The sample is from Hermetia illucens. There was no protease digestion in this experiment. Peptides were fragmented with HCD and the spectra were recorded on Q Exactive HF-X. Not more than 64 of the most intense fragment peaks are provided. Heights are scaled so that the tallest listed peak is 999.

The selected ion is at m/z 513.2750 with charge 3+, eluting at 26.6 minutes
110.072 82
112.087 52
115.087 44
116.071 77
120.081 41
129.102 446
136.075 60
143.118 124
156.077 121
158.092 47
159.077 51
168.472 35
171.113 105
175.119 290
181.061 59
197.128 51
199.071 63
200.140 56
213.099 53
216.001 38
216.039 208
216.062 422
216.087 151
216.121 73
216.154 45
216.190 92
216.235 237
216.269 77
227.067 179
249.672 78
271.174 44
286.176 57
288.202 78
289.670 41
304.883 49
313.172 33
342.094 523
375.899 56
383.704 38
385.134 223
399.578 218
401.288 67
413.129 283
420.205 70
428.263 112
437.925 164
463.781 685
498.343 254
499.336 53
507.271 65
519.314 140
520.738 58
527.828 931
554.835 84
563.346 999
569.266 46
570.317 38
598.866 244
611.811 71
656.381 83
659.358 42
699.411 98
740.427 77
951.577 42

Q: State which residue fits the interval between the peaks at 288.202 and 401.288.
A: The interval measures 113.086 and matches leucine or isoleucine (L/I), residue mass 113.084.

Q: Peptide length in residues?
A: Number of residues: 14.

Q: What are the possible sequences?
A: [Gln->pyro-Glu]-QDDAAKARSNPLLR
Confidence: 99%
Lower-ranked matches: none

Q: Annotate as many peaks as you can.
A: 112.087 is imm(R-NH3), 158.092 is y1-NH3, 175.119 is y1, 199.071 is a2, 200.140 is AK internal, 227.067 is b2, 249.672 is y4++, 271.174 is y2-NH3, 288.202 is y2, 342.094 is b3, 385.134 is a4, 399.578 is y11+++, 401.288 is y3, 413.129 is b4, 420.205 is b8++, 428.263 is y7++, 437.925 is y12+++, 463.781 is y8++, 498.343 is y4, 507.271 is prec-H2O+++, 519.314 is y9-NH3++, 520.738 is b10++, 527.828 is y9++, 554.835 is y10-NH3++, 563.346 is y10++, 569.266 is b11++, 598.866 is y11++, 656.381 is y12++, 699.411 is y6